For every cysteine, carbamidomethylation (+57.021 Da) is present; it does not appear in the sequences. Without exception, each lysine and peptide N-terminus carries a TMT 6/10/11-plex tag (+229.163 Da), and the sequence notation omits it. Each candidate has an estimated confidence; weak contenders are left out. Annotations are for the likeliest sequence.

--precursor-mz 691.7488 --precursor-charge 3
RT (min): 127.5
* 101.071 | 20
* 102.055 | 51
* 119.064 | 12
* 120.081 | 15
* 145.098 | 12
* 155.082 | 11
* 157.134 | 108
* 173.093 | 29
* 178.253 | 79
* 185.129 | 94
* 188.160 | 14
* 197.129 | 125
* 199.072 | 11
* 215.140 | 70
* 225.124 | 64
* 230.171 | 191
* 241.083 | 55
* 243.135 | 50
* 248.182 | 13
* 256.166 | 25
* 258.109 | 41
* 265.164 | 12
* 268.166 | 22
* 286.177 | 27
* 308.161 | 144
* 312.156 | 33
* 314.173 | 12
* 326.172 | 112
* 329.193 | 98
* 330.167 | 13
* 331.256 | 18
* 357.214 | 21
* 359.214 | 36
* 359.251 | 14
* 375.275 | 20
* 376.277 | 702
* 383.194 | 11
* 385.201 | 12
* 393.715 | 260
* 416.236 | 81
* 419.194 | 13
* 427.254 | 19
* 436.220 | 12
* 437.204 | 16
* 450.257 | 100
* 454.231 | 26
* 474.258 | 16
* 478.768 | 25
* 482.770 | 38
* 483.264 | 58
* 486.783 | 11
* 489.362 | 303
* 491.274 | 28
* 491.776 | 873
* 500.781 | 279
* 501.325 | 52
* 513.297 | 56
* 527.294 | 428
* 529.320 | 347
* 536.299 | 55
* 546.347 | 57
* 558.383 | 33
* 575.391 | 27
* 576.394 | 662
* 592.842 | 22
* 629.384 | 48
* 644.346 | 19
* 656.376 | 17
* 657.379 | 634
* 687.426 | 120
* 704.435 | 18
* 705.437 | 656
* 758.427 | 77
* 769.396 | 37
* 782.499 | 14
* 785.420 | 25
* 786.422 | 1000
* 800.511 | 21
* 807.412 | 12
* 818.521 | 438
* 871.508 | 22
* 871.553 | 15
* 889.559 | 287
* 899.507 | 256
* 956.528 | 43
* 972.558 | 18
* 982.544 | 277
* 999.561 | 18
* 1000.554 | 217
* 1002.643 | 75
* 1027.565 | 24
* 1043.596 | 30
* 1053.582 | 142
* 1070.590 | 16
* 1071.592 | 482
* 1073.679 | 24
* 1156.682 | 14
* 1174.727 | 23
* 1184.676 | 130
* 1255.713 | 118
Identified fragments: 376.277: y1; 489.362: y2; 576.394: y3; 705.437: y4; 818.521: y5; 889.559: y6; 1002.643: y7; 1073.679: y8; 1174.727: y9; 359.214: b1; 416.236: b2; 529.320: b3; 657.379: b4; 786.422: b5; 899.507: b6; 1000.554: b7; 1071.592: b8; 1184.676: b9; 1255.713: b10; 359.251: y1-NH3; 558.383: y3-H2O; 687.426: y4-H2O; 800.511: y5-H2O; 871.553: y6-H2O; 769.396: b5-NH3; 982.544: b7-H2O; 1053.582: b8-H2O; 501.325: a3; 629.384: a4; 758.427: a5; 871.508: a6; 972.558: a7; 1043.596: a8; 1156.682: a9; 145.098: int(TA-CO); 155.082: int(TA-H2O); 157.134: int(AL-CO); 173.093: int(TA); 185.129: int(AL); 197.129: int(LT-H2O); 215.140: int(LT); 225.124: int(EL-H2O); 243.135: int(EL); 256.166: int(ALA); 258.109: int(QE); 268.166: int(LTA-H2O); 286.177: int(LTA); 312.156: int(IES-H2O); 314.173: int(AIE); 330.167: int(IES); 357.214: int(TALA); 427.254: int(LAIE); 101.071: imm. Q; 102.055: imm. E; 230.171: intact tag
Hits:
#1 EGLQELTALAIESLK | 0.99
Mods: only the fixed ones; Calculated mass: 2072.2135 Da; Precursor error: +5.4 ppm; Explained intensity: 72%; Protein: Nitroreductase (Dhaf_1845, B8FQJ6); Residues: 132-146; Taxon: Desulfitobacterium hafniense

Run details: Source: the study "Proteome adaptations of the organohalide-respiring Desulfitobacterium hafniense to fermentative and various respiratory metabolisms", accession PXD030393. Sample origin: Desulfitobacterium hafniense DCB-2. The proteins had been digested by trypsin. MS2 spectra: HCD, acquired on Orbitrap Fusion Lumos.